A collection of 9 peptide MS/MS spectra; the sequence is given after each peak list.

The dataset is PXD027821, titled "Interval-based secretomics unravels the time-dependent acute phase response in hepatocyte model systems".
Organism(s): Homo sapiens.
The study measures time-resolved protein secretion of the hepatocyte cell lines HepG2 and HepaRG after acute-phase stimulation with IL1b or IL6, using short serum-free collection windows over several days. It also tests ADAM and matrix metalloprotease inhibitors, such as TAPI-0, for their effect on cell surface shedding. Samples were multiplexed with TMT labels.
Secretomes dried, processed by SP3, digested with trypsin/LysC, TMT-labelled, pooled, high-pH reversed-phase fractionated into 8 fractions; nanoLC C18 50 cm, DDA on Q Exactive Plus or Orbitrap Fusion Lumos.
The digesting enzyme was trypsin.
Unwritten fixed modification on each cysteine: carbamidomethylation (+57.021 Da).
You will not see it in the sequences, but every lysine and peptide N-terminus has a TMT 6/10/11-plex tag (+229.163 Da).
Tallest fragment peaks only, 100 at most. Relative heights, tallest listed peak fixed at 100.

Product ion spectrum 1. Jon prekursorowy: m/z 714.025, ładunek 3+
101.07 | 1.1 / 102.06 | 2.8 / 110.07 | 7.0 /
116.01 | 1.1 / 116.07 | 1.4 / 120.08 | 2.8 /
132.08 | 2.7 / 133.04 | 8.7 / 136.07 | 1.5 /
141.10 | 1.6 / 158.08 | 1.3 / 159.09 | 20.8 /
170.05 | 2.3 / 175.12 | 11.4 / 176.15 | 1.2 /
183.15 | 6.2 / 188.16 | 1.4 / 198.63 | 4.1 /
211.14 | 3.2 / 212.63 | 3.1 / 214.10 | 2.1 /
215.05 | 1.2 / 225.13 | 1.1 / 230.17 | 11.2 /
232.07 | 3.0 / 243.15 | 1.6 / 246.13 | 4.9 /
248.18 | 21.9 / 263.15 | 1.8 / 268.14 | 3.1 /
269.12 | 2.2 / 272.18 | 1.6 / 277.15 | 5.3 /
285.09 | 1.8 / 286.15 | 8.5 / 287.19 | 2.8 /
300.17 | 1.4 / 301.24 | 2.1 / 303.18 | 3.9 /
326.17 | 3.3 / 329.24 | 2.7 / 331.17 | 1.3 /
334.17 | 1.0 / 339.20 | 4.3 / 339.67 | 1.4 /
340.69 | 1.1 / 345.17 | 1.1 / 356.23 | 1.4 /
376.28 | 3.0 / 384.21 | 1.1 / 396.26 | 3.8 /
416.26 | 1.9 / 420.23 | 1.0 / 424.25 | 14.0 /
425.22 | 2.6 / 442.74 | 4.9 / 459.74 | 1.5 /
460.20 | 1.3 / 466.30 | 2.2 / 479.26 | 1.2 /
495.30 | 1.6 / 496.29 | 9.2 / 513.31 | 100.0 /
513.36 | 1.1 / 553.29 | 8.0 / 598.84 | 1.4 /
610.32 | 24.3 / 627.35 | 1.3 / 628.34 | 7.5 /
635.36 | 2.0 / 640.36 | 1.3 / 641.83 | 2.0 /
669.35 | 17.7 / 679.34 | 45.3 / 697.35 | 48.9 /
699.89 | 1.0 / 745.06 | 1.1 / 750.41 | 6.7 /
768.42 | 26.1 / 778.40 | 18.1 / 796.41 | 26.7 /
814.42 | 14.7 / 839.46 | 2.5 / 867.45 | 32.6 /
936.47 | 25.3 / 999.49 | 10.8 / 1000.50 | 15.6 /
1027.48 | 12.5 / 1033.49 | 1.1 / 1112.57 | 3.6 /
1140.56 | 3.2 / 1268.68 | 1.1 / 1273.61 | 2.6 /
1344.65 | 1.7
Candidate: GHEGSVACLWWDPIQR
Chance of being right: 99%
Other candidates: none
Modifications: only the fixed ones
Explained intensity: 81%
Protein's organism: Homo sapiens
Peak identities: 175.12 [y1] | 303.18 [y2] | 416.26 [y3] | 513.31 [y4] | 628.34 [y5] | 814.42 [y6] | 1000.50 [y7] | 1273.61 [y9] | 1344.65 [y10] | 287.19 [b1] | 424.25 [b2] | 212.63 [b2^2] | 553.29 [b3] | 277.15 [b3^2] | 610.32 [b4] | 697.35 [b5] | 796.41 [b6] | 867.45 [b7] | 1027.48 [b8] | 1140.56 [b9] | 286.15 [y2-NH3] | 495.30 [y4-H2O] | 496.29 [y4-NH3] | 679.34 [b5-H2O] | 778.40 [b6-H2O] | 425.22 [b7-H2O^2] | 396.26 [a2] | 669.35 [a5] | 768.42 [a6] | 839.46 [a7] | 999.49 [a8] | 1112.57 [a9] | 183.15 [internal PI-CO] | 211.14 [internal PI] | 232.07 [internal AC] | 272.18 [internal LW-CO] | 300.17 [internal LW] | 326.17 [internal DPI] | 339.20 [internal PIQ] | 460.20 [internal CLW] | 102.06 [imm. E] | 110.07 [imm. H] | 133.04 [imm. C(cam)] | 159.09 [imm. W] | 230.17 [tag ion]

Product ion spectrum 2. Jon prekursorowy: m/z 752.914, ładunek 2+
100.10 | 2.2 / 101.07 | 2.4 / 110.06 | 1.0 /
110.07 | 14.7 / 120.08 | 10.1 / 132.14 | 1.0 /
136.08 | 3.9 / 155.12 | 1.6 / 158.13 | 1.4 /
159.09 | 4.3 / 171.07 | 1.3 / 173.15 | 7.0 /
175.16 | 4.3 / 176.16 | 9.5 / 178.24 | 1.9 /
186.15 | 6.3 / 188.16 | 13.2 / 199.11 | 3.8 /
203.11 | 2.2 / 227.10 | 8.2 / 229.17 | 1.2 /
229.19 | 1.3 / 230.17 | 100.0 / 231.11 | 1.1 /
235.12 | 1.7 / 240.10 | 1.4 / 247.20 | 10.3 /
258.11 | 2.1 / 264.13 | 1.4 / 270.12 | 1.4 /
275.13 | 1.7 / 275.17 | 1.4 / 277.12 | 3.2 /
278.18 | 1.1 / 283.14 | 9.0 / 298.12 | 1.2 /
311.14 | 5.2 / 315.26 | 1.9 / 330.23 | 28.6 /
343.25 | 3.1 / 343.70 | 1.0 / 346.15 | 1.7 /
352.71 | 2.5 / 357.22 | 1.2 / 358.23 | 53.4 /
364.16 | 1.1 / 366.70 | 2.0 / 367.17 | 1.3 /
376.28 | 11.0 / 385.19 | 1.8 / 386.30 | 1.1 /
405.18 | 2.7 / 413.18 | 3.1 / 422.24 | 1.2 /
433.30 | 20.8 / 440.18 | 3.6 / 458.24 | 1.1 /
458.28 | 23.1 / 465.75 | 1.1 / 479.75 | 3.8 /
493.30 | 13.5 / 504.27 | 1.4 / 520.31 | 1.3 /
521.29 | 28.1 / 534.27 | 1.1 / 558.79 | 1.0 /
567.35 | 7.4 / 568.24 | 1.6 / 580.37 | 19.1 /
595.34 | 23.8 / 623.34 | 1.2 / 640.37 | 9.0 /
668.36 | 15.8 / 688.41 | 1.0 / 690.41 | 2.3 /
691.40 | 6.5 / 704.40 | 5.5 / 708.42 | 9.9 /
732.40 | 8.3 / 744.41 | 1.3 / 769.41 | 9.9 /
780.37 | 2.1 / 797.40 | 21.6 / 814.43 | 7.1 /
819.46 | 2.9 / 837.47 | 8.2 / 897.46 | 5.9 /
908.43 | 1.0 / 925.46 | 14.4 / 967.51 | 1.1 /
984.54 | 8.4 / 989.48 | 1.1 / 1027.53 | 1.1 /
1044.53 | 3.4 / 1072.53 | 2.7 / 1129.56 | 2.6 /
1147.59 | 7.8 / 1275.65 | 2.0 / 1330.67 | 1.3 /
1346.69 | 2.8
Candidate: QYFEQFGK
Chance of being right: 99%
Other candidates: none
Modifications: only the fixed ones
Explained intensity: 67%
Peak identities: 376.28 [y1] | 433.30 [y2] | 580.37 [y3] | 708.42 [y4] | 837.47 [y5] | 984.54 [y6] | 1147.59 [y7] | 358.23 [b1] | 521.29 [b2] | 668.36 [b3] | 797.40 [b4] | 925.46 [b5] | 1072.53 [b6] | 1129.56 [b7] | 690.41 [y4-H2O] | 691.40 [y4-NH3] | 819.46 [y5-H2O] | 967.51 [y6-NH3] | 504.27 [b2-NH3] | 780.37 [b4-NH3] | 908.43 [b5-NH3] | 330.23 [a1] | 493.30 [a2] | 640.37 [a3] | 769.41 [a4] | 897.46 [a5] | 1044.53 [a6] | 744.41 [precursor-NH3^2] | 240.10 [internal EQ-H2O] | 258.11 [internal EQ] | 277.12 [internal FE] | 283.14 [internal YF-CO] | 311.14 [internal YF] | 405.18 [internal FEQ] | 440.18 [internal YFE] | 568.24 [internal YFEQ] | 120.08 [imm. F] | 136.08 [imm. Y] | 230.17 [tag ion]

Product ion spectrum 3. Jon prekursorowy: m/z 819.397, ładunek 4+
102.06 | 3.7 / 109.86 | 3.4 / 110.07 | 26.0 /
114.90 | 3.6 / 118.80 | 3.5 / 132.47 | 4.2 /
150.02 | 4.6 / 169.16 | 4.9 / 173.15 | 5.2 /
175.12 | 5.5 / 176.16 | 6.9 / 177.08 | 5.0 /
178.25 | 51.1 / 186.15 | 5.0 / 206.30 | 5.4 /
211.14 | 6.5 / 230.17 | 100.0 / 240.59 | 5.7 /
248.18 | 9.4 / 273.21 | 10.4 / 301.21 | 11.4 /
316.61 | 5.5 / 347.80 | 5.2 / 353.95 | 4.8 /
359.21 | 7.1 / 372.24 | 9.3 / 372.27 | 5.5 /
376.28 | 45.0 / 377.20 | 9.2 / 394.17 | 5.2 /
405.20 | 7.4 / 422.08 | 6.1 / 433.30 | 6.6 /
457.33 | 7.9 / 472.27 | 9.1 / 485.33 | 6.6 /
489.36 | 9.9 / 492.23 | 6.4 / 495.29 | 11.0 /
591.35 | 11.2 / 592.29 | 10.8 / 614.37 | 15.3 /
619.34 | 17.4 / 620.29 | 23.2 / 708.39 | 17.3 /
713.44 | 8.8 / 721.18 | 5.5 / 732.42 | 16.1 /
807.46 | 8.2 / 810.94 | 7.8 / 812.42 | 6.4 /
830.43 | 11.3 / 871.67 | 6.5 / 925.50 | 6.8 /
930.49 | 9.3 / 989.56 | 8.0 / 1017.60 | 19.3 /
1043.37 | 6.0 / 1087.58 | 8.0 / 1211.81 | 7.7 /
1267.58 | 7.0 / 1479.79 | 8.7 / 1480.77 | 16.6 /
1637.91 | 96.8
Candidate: QGGFLPGGGSLHSTM[Oxidation]TPHGPDADCFEK
Chance of being right: 90%
Other candidates: none
Modifications: oxidation on M15
Explained intensity: 31%
Protein's organism: Homo sapiens
Peak identities: 376.28 [y1] | 812.42 [y4] | 1267.58 [y9] | 472.27 [b3] | 619.34 [b4] | 732.42 [b5] | 1087.58 [b10] | 591.35 [a4] | 102.06 [imm. E] | 110.07 [imm. H] | 230.17 [tag ion]

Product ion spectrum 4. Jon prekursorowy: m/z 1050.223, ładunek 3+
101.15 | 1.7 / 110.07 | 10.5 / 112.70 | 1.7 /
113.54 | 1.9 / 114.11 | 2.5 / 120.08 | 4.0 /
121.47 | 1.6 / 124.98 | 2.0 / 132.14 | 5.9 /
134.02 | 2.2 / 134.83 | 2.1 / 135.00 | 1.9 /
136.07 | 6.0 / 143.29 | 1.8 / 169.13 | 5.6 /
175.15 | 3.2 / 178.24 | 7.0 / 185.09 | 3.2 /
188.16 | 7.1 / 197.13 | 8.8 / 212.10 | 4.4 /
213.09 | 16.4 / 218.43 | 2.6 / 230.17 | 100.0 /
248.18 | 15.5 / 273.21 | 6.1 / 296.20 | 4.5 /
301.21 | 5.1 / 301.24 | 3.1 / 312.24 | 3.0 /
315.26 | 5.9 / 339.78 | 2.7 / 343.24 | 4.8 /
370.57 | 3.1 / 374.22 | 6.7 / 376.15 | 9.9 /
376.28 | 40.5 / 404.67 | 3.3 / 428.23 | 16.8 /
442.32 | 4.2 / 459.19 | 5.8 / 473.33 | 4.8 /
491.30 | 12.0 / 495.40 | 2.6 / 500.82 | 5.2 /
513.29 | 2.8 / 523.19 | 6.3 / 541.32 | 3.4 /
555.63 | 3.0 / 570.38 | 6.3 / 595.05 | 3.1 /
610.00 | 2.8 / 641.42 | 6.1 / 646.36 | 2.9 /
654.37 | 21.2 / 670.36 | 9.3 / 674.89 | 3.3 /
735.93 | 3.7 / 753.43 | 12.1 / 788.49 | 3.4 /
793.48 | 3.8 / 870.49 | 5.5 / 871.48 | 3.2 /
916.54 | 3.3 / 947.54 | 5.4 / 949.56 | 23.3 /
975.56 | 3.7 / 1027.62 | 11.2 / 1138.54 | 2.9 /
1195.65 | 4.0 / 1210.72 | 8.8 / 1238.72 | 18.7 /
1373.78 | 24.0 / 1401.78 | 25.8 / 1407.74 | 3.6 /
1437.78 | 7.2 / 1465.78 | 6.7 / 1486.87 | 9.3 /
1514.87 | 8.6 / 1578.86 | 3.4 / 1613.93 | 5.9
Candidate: M[Oxidation]DLEKPNYIVPDYM[Oxidation]PVVYDK
Chance of being right: 90%
Other candidates: none
Modifications: oxidation on M1 and oxidation on M14
Explained intensity: 52%
Protein's organism: Homo sapiens
Peak identities: 376.28 [y1] | 491.30 [y2] | 654.37 [y3] | 753.43 [y4] | 949.56 [y6] | 1465.78 [b8] | 1578.86 [b9] | 1195.65 [y8-CH4SO] | 1407.74 [y10-CH4SO] | 428.23 [b2-CH4SO] | 541.32 [b3-CH4SO] | 670.36 [b4-CH4SO] | 1027.62 [b5-CH4SO] | 1238.72 [b7-CH4SO] | 1401.78 [b8-CH4SO] | 1514.87 [b9-CH4SO] | 1613.93 [b10-CH4SO] | 1437.78 [a8] | 230.17 [tag ion]

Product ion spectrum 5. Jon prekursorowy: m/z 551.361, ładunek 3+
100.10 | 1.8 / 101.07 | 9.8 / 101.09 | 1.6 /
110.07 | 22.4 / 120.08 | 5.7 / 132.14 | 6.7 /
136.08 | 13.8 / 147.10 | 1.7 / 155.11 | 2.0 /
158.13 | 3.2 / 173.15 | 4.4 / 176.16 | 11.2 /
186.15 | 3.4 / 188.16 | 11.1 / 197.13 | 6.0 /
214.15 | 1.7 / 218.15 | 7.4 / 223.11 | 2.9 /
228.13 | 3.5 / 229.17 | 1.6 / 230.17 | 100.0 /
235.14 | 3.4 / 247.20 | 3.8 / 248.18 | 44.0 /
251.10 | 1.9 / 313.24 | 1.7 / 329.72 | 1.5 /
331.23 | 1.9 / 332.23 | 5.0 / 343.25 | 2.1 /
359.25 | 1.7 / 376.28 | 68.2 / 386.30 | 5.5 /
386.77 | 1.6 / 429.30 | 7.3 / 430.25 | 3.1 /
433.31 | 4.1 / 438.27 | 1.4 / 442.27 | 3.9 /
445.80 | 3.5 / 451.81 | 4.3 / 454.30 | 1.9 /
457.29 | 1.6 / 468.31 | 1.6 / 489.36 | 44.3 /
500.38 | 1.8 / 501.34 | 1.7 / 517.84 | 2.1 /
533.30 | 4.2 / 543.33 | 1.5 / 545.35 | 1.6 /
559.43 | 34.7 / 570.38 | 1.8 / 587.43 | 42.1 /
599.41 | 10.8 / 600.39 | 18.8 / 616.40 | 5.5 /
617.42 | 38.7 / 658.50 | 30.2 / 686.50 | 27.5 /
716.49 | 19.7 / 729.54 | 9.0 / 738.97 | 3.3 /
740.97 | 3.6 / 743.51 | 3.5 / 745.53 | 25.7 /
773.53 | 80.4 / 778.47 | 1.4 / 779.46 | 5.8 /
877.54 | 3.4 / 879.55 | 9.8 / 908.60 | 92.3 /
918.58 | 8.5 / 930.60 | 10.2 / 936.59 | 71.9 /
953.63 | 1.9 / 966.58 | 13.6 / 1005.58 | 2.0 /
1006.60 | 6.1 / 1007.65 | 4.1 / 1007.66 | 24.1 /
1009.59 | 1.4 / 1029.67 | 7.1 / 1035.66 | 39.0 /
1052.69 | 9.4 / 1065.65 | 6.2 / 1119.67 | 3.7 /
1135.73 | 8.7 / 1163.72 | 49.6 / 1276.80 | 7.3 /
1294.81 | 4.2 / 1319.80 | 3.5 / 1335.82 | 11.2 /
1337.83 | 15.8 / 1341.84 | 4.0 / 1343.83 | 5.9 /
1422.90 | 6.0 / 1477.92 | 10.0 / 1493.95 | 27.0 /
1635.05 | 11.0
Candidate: KVSYVQLK
Chance of being right: 99%
Other candidates: none
Modifications: only the fixed ones
Explained intensity: 70%
Protein's organism: Homo sapiens
Peak identities: 376.28 [y1] | 489.36 [y2] | 617.42 [y3] | 716.49 [y4] | 879.55 [y5] | 966.58 [y6] | 1065.65 [y7] | 587.43 [b1] | 686.50 [b2] | 773.53 [b3] | 936.59 [b4] | 1035.66 [b5] | 1163.72 [b6] | 1276.80 [b7] | 359.25 [y1-NH3] | 599.41 [y3-H2O] | 600.39 [y3-NH3] | 918.58 [b4-H2O] | 559.43 [a1] | 658.50 [a2] | 745.53 [a3] | 908.60 [a4] | 1007.66 [a5] | 1135.73 [a6] | 545.35 [precursor-H2O^3] | 228.13 [internal VQ] | 251.10 [internal SY] | 101.07 [imm. Q] | 136.08 [imm. Y] | 230.17 [tag ion]

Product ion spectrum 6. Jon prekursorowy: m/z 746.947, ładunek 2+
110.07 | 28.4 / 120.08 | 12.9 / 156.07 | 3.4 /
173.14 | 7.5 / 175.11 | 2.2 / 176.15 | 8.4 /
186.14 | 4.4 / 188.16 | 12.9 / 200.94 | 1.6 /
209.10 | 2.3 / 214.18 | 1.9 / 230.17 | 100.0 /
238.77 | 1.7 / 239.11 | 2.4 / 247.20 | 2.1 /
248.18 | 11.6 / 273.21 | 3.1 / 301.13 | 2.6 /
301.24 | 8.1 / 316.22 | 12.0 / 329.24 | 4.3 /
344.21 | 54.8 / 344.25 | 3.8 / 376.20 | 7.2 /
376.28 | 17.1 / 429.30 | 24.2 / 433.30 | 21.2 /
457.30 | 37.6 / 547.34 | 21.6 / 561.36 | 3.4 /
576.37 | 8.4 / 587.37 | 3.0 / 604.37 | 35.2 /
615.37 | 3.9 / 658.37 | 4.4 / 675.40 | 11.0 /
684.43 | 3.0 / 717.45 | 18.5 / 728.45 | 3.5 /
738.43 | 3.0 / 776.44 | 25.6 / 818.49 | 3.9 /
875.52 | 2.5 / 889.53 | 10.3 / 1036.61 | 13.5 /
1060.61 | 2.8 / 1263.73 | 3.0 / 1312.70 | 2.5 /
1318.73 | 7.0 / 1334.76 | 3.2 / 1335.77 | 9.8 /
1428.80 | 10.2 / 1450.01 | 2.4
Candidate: NIFLTQNGK
Chance of being right: 99%
Other candidates: none
Modifications: only the fixed ones
Explained intensity: 71%
Protein's organism: Homo sapiens
Peak identities: 376.28 [y1] | 433.30 [y2] | 547.34 [y3] | 675.40 [y4] | 776.44 [y5] | 889.53 [y6] | 1036.61 [y7] | 344.21 [b1] | 457.30 [b2] | 604.37 [b3] | 717.45 [b4] | 818.49 [b5] | 1060.61 [b7] | 658.37 [y4-NH3] | 316.22 [a1] | 429.30 [a2] | 576.37 [a3] | 738.43 [precursor-NH3^2] | 120.08 [imm. F] | 230.17 [tag ion]

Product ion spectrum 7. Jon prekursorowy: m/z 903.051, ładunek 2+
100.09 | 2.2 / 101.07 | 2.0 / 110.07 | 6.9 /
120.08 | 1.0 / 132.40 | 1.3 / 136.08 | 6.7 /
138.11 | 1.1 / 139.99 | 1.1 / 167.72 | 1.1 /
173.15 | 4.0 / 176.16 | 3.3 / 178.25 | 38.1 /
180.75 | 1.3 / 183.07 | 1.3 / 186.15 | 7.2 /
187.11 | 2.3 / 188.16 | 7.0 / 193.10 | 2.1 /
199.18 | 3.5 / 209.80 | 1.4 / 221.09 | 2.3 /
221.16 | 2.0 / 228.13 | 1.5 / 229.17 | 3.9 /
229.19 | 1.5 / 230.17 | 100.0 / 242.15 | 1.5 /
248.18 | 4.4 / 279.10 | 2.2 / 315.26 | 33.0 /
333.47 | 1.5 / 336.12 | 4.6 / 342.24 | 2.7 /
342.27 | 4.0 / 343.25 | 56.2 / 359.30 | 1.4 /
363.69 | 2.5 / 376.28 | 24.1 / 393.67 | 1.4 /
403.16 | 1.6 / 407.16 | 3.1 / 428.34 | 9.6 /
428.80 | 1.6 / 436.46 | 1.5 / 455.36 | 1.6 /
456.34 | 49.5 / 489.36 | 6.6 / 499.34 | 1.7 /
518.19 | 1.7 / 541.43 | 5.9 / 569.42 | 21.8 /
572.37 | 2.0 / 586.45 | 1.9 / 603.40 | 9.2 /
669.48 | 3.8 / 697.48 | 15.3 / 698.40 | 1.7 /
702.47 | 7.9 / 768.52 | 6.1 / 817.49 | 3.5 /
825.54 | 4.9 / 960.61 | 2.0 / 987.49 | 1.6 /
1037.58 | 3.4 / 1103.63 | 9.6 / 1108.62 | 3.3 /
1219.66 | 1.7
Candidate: LLIQAGYDVNIK
Chance of being right: 99%
Other candidates: none
Modifications: only the fixed ones
Explained intensity: 75%
Protein's organism: Homo sapiens
Peak identities: 376.28 [y1] | 489.36 [y2] | 603.40 [y3] | 702.47 [y4] | 817.49 [y5] | 1037.58 [y7] | 1108.62 [y8] | 343.25 [b1] | 456.34 [b2] | 569.42 [b3] | 697.48 [b4] | 768.52 [b5] | 825.54 [b6] | 1103.63 [b8] | 1219.66 [y9-NH3] | 315.26 [a1] | 428.34 [a2] | 541.43 [a3] | 669.48 [a4] | 193.10 [internal GY-CO] | 221.09 [internal GY] | 228.13 [internal NI] | 242.15 [internal IQ] | 279.10 [internal YD] | 336.12 [internal GYD] | 407.16 [internal AGYD] | 136.08 [imm. Y] | 230.17 [tag ion]

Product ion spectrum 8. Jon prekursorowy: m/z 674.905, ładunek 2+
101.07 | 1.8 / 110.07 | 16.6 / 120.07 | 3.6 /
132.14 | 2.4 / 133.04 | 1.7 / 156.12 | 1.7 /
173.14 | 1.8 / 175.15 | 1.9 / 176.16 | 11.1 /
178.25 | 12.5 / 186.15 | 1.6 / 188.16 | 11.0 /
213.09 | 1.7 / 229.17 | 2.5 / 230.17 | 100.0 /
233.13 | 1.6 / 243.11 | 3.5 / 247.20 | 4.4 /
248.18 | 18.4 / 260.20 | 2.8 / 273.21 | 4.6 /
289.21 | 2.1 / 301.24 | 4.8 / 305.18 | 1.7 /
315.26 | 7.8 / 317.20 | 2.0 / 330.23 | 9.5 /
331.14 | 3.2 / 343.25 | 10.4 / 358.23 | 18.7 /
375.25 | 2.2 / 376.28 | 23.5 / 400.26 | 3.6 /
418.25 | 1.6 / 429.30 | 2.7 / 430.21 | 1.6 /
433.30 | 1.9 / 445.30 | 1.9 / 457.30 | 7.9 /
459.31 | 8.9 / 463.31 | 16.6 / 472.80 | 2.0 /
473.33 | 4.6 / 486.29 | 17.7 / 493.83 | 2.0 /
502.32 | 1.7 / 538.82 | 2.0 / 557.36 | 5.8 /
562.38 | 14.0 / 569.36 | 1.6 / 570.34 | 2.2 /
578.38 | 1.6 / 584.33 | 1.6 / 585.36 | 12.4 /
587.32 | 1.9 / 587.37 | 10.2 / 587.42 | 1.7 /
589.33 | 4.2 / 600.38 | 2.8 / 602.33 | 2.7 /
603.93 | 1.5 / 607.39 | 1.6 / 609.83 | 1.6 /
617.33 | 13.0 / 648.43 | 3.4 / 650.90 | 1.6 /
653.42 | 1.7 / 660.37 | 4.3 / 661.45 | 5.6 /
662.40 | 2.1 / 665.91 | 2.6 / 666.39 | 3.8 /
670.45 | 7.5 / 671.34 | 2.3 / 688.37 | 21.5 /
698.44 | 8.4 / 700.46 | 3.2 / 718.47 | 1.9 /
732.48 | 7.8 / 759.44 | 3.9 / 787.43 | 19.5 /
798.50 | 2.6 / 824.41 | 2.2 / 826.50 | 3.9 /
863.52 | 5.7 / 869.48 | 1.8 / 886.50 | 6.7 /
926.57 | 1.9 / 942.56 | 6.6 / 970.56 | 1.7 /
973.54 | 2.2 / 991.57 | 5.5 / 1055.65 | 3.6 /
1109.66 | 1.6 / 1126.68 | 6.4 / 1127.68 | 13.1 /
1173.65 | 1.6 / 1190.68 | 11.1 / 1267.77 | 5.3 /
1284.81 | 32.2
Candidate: QQMAVVSK
Chance of being right: 99%
Other candidates: none
Modifications: only the fixed ones
Explained intensity: 47%
Protein's organism: Homo sapiens
Peak identities: 376.28 [y1] | 463.31 [y2] | 562.38 [y3] | 661.45 [y4] | 732.48 [y5] | 863.52 [y6] | 991.57 [y7] | 358.23 [b1] | 486.29 [b2] | 617.33 [b3] | 688.37 [b4] | 787.43 [b5] | 886.50 [b6] | 973.54 [b7] | 445.30 [y2-H2O] | 671.34 [b4-NH3] | 869.48 [b6-NH3] | 330.23 [a1] | 589.33 [a3] | 660.37 [a4] | 759.44 [a5] | 666.39 [precursor-NH3^2] | 331.14 [internal QMA] | 430.21 [internal QMAV] | 230.17 [tag ion]

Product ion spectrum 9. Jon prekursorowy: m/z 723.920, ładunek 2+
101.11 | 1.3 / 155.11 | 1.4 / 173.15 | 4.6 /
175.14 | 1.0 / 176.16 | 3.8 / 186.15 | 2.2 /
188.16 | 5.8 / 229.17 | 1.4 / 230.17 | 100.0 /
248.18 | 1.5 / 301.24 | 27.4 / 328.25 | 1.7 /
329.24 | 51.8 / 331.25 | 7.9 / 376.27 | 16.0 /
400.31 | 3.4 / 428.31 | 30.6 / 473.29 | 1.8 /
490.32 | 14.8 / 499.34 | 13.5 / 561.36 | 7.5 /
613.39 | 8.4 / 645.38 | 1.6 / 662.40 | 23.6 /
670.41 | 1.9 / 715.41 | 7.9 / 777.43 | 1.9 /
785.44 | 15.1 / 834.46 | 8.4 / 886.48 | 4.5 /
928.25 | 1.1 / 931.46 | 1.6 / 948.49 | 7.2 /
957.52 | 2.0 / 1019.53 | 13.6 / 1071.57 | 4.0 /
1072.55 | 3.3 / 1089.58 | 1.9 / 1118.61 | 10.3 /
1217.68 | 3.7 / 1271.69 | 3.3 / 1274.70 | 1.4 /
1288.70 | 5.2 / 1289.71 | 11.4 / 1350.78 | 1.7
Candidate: VVANGDTANK
Chance of being right: 99%
Other candidates: none
Modifications: only the fixed ones
Explained intensity: 85%
Protein's organism: Homo sapiens
Peak identities: 376.27 [y1] | 490.32 [y2] | 561.36 [y3] | 662.40 [y4] | 777.43 [y5] | 834.46 [y6] | 948.49 [y7] | 1019.53 [y8] | 1118.61 [y9] | 329.24 [b1] | 428.31 [b2] | 499.34 [b3] | 613.39 [b4] | 670.41 [b5] | 785.44 [b6] | 886.48 [b7] | 957.52 [b8] | 1071.57 [b9] | 473.29 [y2-NH3] | 645.38 [y4-NH3] | 931.46 [y7-NH3] | 301.24 [a1] | 400.31 [a2] | 715.41 [precursor-NH3^2] | 230.17 [tag ion]